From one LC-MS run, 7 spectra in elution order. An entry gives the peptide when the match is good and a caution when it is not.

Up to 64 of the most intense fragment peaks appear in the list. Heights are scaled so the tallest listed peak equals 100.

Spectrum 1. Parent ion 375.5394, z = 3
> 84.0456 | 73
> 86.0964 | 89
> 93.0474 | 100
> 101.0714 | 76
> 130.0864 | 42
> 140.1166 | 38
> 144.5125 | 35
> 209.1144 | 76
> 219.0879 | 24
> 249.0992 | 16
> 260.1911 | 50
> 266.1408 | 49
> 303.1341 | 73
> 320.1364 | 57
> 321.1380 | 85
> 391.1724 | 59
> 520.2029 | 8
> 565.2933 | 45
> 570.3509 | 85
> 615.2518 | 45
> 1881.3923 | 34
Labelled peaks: none
Call: no peptide assigned

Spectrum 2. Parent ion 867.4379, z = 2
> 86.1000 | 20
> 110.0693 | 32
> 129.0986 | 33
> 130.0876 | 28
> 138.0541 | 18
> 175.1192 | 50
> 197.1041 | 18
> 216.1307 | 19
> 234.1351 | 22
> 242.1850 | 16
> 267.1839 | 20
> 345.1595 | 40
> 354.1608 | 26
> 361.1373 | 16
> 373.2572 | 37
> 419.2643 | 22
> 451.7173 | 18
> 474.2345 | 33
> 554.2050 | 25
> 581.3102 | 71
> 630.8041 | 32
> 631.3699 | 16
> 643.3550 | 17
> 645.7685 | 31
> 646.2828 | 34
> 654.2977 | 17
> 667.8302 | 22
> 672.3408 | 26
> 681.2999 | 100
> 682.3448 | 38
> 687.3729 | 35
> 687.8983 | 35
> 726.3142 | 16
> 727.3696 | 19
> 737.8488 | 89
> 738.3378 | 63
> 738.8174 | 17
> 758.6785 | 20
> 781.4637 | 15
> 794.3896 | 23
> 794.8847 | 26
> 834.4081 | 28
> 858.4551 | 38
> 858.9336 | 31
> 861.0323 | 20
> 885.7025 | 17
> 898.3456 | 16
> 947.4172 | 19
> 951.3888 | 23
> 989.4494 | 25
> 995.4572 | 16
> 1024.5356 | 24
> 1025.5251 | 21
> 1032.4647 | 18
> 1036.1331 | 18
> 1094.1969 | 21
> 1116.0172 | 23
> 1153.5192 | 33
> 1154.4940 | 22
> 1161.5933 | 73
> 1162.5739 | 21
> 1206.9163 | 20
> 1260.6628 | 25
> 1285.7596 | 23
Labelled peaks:
y7	781.46
y9 +DQ	1024.54
y10 +H	1161.59
y10++	581.31
y11 +V	1260.66
y12++ +L	687.37
b4	361.14
b5 +L	474.23
b11	1153.52
b12++ +H	645.77
b13++ +A	681.30
b14++ +L	737.85
b15++ +L	794.39
y1-H2O	129.10
y1-NH3	130.09
y2-H2O	242.19
parent-H2O++	858.46
parent-NH3++	858.93
Imm-H	110.07
b14++ isotope	738.34
b15++ isotope	794.88
y9 isotope	1025.53
Call: TGSDLVHDQAEHALLK
Confidence in the match: probable

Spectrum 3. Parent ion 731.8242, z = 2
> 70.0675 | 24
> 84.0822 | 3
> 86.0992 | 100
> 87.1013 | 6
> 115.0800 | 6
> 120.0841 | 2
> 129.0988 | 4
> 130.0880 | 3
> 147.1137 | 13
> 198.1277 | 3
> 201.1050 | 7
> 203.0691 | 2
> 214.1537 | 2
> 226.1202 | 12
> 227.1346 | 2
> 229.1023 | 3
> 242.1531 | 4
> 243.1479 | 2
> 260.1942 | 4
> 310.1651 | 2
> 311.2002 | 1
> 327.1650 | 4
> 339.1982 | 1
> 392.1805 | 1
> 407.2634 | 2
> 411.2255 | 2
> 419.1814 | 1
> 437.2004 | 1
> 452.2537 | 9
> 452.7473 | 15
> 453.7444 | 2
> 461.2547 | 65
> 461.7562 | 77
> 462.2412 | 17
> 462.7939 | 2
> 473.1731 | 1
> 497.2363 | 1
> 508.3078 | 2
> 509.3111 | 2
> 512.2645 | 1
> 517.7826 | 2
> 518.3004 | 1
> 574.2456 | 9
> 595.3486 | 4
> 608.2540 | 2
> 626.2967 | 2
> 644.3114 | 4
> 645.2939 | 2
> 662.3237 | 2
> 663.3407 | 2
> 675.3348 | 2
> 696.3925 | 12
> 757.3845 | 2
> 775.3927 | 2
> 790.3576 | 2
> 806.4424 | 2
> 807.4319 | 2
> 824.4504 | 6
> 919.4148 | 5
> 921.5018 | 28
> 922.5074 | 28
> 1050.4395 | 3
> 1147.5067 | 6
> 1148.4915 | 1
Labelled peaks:
y1 +K	147.11
y2 +Y	310.17
y3 +T	411.23
y4 +T	512.26
y5 +Y	675.33
y6 +D	790.36
y7 +E	919.41
y8 +M	1050.44
y9 +P	1147.51
y9++	574.25
b2 +SD	203.07
y1-H2O	129.10
y1-NH3	130.09
PMED internal	473.17
Imm-P	70.07
Imm-K-NH3	84.08
Imm-L/I	86.10
Imm-L/I isotope	87.10
y9 isotope	1148.49
Call: SDIPMEDYTTYK
Confidence in the match: secure

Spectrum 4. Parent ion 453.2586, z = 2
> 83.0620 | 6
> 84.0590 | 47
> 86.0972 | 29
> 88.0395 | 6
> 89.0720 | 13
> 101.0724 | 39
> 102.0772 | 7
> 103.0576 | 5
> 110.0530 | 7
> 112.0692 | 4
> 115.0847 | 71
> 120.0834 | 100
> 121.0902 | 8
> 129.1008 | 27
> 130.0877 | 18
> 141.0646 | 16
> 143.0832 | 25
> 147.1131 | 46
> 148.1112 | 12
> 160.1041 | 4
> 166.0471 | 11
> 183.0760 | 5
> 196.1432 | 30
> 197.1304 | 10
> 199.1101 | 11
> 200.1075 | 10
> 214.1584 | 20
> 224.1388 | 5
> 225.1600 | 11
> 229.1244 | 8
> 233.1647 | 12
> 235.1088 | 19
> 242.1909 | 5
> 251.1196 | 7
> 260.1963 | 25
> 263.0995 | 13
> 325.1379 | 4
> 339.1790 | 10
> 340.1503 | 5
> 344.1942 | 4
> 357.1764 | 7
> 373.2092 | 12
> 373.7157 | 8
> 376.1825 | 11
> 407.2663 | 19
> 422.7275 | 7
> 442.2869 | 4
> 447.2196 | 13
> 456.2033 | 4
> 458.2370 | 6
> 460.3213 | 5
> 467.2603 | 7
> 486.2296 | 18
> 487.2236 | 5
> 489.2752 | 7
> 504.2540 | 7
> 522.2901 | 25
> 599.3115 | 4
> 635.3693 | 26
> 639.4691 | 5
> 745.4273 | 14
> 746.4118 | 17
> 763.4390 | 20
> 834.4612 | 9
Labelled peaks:
y1 +K	147.11
y2 +L	260.20
y3 +F	407.27
y4 +D	522.29
y5 +L	635.37
y6 +Q	763.44
y7 +A	834.46
b2 +AA	143.08
y1-H2O	129.10
y1-NH3	130.09
y2-H2O	242.19
y6-H2O	745.43
y6-NH3	746.41
y6-H2O++	373.21
y6-NH3++	373.72
a2	115.08
DF-CO internal	235.11
DF internal	263.10
QLD internal	357.18
LDF internal	376.18
LDFL internal	489.28
Imm-L/I	86.10
Imm-D	88.04
Imm-Q	101.07
Imm-F	120.08
Imm-Q isotope	102.08
Call: AAQLDFLK
Confidence in the match: secure

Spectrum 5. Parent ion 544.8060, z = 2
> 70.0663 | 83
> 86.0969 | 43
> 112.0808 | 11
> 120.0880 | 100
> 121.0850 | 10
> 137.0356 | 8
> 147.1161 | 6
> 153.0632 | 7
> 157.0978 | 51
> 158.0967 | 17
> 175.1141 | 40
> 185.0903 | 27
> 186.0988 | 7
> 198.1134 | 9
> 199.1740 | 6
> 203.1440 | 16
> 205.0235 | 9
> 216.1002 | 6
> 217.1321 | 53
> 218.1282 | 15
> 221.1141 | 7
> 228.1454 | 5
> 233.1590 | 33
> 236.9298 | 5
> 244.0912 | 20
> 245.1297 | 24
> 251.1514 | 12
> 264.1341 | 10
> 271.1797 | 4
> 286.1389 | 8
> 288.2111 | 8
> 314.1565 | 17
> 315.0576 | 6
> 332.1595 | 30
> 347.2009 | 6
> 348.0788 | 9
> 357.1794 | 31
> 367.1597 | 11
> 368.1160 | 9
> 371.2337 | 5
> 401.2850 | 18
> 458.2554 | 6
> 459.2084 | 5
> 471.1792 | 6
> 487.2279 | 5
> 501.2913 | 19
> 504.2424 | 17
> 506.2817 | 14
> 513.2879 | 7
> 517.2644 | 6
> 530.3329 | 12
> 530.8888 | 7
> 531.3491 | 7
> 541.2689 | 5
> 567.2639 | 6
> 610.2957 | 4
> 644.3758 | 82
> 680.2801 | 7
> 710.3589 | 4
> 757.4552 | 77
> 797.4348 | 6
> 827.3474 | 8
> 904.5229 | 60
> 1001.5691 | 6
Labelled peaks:
y1 +R	175.11
y2 +I	288.21
y3 +I	401.29
y4 +E	530.33
y5 +N	644.38
y6 +I	757.46
y7 +F	904.52
y8 +P	1001.57
y8++	501.29
b2 +SP	185.09
b3 +F	332.16
y1-NH3	158.10
y2-NH3	271.18
y4-NH3	513.29
b3-H2O	314.16
b5-H2O	541.27
a2	157.10
NE-CO internal	216.10
PF-CO internal	217.13
NE internal	244.09
PF internal	245.13
INE internal	357.18
FINE internal	504.24
Imm-P	70.07
Imm-L/I	86.10
Call: SPFINEIIR
Confidence in the match: secure

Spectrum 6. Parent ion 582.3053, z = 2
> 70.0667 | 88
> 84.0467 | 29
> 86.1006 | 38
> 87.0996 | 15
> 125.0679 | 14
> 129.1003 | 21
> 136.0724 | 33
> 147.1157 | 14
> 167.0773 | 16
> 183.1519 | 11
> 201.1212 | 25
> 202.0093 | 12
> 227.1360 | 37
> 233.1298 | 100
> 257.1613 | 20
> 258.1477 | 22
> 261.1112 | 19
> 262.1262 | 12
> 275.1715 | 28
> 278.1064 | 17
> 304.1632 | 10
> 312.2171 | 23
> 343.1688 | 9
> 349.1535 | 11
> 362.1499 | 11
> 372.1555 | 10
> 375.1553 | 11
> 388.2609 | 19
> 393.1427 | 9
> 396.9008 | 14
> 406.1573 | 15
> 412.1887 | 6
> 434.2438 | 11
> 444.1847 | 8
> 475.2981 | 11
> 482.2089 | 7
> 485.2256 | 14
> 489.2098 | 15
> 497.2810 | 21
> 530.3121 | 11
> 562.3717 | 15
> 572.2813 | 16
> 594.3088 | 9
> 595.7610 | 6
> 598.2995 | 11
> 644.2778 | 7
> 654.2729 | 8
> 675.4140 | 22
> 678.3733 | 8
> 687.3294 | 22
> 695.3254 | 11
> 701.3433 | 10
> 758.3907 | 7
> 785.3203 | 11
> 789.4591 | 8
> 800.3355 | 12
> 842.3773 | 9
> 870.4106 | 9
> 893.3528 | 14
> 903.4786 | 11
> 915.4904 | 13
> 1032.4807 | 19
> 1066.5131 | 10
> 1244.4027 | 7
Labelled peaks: none
Call: no peptide assigned

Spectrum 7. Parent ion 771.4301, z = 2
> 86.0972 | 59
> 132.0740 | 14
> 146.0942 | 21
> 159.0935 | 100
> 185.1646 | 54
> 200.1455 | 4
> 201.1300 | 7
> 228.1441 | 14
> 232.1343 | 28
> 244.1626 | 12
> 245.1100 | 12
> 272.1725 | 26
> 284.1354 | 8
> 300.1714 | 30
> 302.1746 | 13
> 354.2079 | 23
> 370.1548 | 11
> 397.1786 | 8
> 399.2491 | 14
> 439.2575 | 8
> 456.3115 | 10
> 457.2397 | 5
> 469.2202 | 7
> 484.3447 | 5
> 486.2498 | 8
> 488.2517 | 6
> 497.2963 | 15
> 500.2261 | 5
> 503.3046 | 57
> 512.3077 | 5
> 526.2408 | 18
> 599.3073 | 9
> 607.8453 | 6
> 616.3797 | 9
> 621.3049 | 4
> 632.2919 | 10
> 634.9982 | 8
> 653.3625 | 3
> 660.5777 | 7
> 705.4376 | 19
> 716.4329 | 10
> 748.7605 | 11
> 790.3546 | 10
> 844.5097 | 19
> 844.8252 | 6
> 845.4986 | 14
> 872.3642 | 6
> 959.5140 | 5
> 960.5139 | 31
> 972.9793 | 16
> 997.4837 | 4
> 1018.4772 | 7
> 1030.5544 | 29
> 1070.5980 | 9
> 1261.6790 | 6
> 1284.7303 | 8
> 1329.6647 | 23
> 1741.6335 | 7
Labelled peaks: none
Call: no reliable match

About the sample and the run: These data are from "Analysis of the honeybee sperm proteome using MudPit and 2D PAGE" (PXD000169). The biological material was derived from Apis mellifera. The study catalogues the proteins of honeybee sperm. Sperm was separated from seminal fluid of pooled ejaculates from sexually mature males and analysed by 2D PAGE with LC-MS of spots and by gel-free MudPIT. The sample: material: sperm; time: adult male, 2-3 weeks after emergence; method: MudPIT, strong cation exchange then C18, Agilent QTOF. Peptides were generated by digestion with trypsin.